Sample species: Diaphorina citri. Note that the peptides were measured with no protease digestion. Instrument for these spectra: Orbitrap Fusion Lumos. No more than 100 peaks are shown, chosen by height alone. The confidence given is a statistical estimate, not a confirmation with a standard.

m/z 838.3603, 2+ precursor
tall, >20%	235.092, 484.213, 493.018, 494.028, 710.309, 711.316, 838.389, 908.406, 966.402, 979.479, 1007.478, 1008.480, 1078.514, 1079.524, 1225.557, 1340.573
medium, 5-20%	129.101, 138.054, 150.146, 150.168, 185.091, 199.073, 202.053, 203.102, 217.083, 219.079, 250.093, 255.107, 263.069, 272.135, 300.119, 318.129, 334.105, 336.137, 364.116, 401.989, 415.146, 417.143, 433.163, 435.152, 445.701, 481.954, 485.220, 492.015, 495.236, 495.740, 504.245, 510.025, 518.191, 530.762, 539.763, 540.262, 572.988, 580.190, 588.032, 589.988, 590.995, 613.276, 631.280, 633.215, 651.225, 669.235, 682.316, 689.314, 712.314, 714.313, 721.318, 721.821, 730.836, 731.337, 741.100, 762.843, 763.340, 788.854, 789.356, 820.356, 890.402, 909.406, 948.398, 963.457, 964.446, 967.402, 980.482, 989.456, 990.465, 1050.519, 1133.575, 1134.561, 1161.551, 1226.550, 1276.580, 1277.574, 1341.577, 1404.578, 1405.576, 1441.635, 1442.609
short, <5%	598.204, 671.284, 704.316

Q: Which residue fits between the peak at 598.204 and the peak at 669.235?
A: The separation is 71.031, consistent with alanine (A) at residue mass 71.037.

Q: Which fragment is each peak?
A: 235.092 y2 +TD, 336.137 y3 +T, 598.204 y5 +M[Oxidation]D, 669.235 y6 +A, 966.402 y9 +PTV, 1404.578 y13, 272.135 b2 +DR, 484.213 b4 +PD, 710.309 b6 +PE, 908.406 b8 +PT, 1007.478 b9 +V, 504.245 b9++, 1078.514 b10 +A, 539.763 b10++, 1225.557 b11 +M[Oxidation], 613.276 b11++, 1340.573 b12 +D, 1441.635 b13 +T, 721.318 b13++, 217.083 y2-H2O, 318.129 y3-H2O, 433.163 y4-H2O, 580.190 y5-H2O, 651.225 y6-H2O, 948.398 y9-H2O, 255.107 b2-NH3, 890.402 b8-H2O, 445.701 b8-H2O++, 989.456 b9-H2O, 495.236 b9-H2O++, 530.762 b10-H2O++, 1161.551 b11-CH4SO, 1276.580 b12-CH4SO, 762.843 b14-H2O++, 763.340 b14-NH3++, 682.316 a6, 979.479 a9, 1050.519 a10, 185.091 int. TT-H2O, 203.102 int. TT, 219.079 int. AM[Oxidation], 263.069 int. M[Oxidation]D, 334.105 int. AM[Oxidation]D, 364.116 int. M[Oxidation]DT, 435.152 int. AM[Oxidation]DT, 485.220 b4 iso1, 495.740 b9-H2O++ iso1, 540.262 b10++ iso1, 711.316 b6 iso1, 712.314 b6 iso2, 721.821 b13++ iso1, 909.406 b8 iso1, 967.402 y9 iso1, 980.482 a9 iso1, 990.465 b9-H2O iso1, 1008.480 b9 iso1, 1079.524 b10 iso1, 1226.550 b11 iso1, 1277.574 b12-CH4SO iso1, 1341.577 b12 iso1, 1405.576 y13 iso1

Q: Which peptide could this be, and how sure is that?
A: DRPDPEPTVAM[Oxidation]DTTD [almost certain, 99%]

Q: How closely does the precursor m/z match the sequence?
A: The theoretical m/z is 838.3594, which gives an error of +1.0 ppm.

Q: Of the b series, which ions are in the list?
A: b2, b4, b6, b8, b9, b10, b11, b12 and b13.

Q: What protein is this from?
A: Proteasome subunit alpha type (LOC103512304, A0A3Q0IZJ2), residues 263 to 277.

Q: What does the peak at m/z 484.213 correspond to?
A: The m/z 484.213 peak is b4, meaning the first 4 residues (DRPD), charge 1+.